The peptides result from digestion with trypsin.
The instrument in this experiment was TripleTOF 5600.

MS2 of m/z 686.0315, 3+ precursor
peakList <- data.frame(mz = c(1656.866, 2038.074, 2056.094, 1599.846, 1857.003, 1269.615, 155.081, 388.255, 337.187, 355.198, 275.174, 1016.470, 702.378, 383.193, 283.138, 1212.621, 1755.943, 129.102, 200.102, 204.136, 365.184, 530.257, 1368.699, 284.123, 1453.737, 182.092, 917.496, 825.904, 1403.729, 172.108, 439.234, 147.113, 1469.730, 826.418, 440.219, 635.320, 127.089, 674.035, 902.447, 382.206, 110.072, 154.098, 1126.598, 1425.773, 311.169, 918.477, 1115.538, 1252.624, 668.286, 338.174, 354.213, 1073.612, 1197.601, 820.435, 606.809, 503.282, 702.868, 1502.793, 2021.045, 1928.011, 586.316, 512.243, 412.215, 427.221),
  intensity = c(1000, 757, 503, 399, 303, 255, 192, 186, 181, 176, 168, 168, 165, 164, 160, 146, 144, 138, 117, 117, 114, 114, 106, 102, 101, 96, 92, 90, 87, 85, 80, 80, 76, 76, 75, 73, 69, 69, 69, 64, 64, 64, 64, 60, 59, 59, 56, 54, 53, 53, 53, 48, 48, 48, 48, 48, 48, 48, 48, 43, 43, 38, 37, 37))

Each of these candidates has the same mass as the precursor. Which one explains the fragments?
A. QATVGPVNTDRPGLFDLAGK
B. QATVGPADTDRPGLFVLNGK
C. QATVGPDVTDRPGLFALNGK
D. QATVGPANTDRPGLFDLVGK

A
Ion matches (b and y): 16 for A, 9 for B, 9 for C and 9 for D.

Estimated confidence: 0.99
Peak assignments: 147.113 -> y1+ +K, 204.136 -> y2+ +G, 275.174 -> y3+ +A, 388.255 -> y4+ +L, 503.282 -> y5+ +D, 917.496 -> y9+, 1073.612 -> y10+ +R, 1403.729 -> y13+ +NTD, 702.378 -> y13++, 1502.793 -> y14+ +V, 1599.846 -> y15+ +P, 1656.866 -> y16+ +G, 1755.943 -> y17+ +V, 1857.003 -> y18+ +T, 1928.011 -> y19+ +A, 200.102 -> b2+ +QA, 129.102 -> y1-H2O+, 586.316 -> y11-NH3++, 820.435 -> y16-NH3++, 182.092 -> b2-H2O+, 283.138 -> b3-H2O+, 284.123 -> b3-NH3+, 382.206 -> b4-H2O+, 383.193 -> b4-NH3+, 439.234 -> b5-H2O+, 440.219 -> b5-NH3+, 825.904 -> b16-H2O++, 826.418 -> b16-NH3++, 918.477 -> b18-NH3++, 172.108 -> a2+, 2056.094 -> parent+, 155.081 -> internal GP, 311.169 -> internal PVN, 355.198 -> internal TVGP, 530.257 -> internal PGLFD